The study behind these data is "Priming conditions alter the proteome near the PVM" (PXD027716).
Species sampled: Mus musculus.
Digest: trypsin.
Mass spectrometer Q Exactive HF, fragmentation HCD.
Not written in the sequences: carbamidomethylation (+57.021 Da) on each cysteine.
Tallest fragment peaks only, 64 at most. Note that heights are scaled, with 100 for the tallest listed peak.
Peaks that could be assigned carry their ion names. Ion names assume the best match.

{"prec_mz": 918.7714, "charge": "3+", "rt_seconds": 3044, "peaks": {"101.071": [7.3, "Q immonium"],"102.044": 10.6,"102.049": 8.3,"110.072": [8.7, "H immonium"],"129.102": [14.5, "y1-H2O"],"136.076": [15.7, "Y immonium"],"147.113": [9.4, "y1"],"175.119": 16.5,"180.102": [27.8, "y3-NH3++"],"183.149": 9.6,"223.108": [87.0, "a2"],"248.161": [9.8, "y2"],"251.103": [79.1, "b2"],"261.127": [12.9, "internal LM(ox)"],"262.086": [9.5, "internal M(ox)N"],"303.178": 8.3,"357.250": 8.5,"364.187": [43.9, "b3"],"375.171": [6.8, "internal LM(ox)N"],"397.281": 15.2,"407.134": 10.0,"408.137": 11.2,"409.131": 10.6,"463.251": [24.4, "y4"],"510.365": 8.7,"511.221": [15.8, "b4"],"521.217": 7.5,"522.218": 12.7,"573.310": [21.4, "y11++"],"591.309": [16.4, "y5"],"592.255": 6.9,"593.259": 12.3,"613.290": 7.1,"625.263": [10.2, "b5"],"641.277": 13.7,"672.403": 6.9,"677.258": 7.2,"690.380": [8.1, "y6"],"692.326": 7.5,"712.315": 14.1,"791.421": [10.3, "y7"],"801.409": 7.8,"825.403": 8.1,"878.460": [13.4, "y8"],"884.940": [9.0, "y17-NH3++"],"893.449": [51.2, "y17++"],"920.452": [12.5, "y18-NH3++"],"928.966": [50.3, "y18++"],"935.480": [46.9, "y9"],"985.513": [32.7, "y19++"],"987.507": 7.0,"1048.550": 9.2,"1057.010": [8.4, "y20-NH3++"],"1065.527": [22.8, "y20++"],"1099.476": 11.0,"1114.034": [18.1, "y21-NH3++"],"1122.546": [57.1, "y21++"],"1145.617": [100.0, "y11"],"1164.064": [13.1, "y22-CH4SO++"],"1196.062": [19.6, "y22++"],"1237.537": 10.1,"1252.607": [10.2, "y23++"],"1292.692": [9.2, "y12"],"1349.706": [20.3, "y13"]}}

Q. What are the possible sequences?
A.
1. SYLM(ox)NCLAGQNHGFPLGSTVQSQTK, almost certain